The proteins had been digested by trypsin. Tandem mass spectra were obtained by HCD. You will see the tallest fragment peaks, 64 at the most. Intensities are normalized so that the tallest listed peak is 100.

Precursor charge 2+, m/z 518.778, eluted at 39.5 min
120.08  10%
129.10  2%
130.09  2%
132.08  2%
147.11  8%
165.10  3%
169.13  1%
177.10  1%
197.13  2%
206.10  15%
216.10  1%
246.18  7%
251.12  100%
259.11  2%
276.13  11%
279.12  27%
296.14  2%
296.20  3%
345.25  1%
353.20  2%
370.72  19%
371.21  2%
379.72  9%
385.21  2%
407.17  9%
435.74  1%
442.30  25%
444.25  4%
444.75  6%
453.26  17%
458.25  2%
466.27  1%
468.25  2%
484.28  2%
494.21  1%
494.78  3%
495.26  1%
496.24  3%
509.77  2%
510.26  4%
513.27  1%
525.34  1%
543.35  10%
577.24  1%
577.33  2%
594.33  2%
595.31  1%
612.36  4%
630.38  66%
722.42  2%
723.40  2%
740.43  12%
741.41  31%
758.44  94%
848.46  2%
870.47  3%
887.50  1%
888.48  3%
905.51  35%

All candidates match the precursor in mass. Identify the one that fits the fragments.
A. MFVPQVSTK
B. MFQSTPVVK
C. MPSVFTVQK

The peptide is MFQSTPVVK (B). Series b and y, matched ions: 6 for A, 13 for B and 3 for C.

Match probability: 0.99
Assignments: a2 (251.12) | y7 (758.44) | y6 (630.38) | y8 (905.51) | y7-NH3 (741.41) | b2 (279.12) | y4 (442.30) | y7-H2O^2 (370.72) | y8^2 (453.26) | y7-H2O (740.43) | FQ internal (276.13) | y5 (543.35) | immonium F (120.08) | b3 (407.17) | y7^2 (379.72) | y1 (147.11) | y2 (246.18) | y8-NH3^2 (444.75) | y8-H2O^2 (444.25) | p-NH3^2 (510.26) | y8-NH3 (888.48) | PVV internal (296.20) | y1-NH3 (130.09) | p-H2O^2 (509.77) | STPV internal (385.21) | y7-NH3^2 (371.21) | y1-H2O (129.10) | PV internal (197.13) | y5-H2O (525.34) | QS internal (216.10) | PV-CO internal (169.13) | b4 (494.21) | y8-H2O (887.50) | b5-H2O (577.24) | y3 (345.25)